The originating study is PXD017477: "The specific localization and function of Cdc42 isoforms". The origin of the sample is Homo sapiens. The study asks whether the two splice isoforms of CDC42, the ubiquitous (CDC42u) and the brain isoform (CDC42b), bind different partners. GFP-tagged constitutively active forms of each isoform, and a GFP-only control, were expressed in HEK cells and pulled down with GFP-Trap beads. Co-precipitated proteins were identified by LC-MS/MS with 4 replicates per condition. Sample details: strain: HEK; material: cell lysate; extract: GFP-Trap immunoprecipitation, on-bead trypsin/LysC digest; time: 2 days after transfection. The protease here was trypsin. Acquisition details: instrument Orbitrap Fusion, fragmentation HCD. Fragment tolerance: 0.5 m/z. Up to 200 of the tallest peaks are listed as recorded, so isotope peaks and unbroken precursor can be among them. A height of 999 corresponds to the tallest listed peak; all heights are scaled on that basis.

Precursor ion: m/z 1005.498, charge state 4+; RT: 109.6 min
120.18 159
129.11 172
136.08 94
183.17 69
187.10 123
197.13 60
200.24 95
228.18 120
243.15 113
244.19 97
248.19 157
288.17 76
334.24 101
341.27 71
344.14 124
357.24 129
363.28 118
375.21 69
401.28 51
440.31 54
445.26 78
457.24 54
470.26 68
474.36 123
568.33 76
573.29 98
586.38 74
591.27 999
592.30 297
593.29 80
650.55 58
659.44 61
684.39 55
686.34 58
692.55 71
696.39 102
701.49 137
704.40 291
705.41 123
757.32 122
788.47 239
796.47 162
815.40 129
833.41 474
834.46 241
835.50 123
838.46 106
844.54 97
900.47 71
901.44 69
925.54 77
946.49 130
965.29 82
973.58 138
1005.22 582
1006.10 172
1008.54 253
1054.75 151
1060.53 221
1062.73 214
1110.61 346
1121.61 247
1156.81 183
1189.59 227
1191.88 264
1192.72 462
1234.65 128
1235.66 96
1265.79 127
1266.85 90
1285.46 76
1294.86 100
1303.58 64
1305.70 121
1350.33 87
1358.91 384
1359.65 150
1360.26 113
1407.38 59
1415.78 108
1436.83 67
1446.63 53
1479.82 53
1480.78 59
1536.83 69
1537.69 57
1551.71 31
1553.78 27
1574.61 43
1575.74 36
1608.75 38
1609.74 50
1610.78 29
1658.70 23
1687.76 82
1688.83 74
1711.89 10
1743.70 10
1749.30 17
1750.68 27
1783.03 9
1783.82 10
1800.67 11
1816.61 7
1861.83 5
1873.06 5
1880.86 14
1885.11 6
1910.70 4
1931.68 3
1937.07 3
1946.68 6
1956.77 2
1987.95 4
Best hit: KVFVGGLSPDTSEEQIKEYFGAFGEIENIELPMDTK selected as M+1
Posterior probability: 0.90
PTMs: none; Elemental formula: C181H277N41O60S; Calculated mass: 4016.9605 Da; Share of listed intensity explained: 49%; Bonds covered: 20 of 35; Taxon: Homo sapiens; Precursor neutral mass: 4017.963 Da (M+1 peak)
Annotation: 248.19 y2, 363.28 y3, 591.27 y5, 704.40 y6, 833.41 y7, 946.49 y8, 1060.53 y9, 1189.59 y10, 228.18 b2, 375.21 b3, 474.36 b4, 701.49 b7, 788.47 b8, 659.44 b13(2+), 1446.63 b14, 1687.76 b16, 844.54 b16(2+), 1054.75 b19(2+), 1156.81 b21(2+), 1265.79 b23(2+), 1358.91 b25(2+), 1479.82 b27(2+), 1536.83 b28(2+), 1062.73 b29(3+), 129.11 y1-H2O, 573.29 y5-H2O, 686.34 y6-H2O, 357.24 b3-H2O, 457.24 b4-NH3, 684.39 b7-NH3, 200.24 a2, 815.40 y7-H2O or y21(3+), 120.18 immonium F, 136.08 immonium Y, 592.30 y5 iso1, 705.41 y6 iso1, 834.46 y7 iso1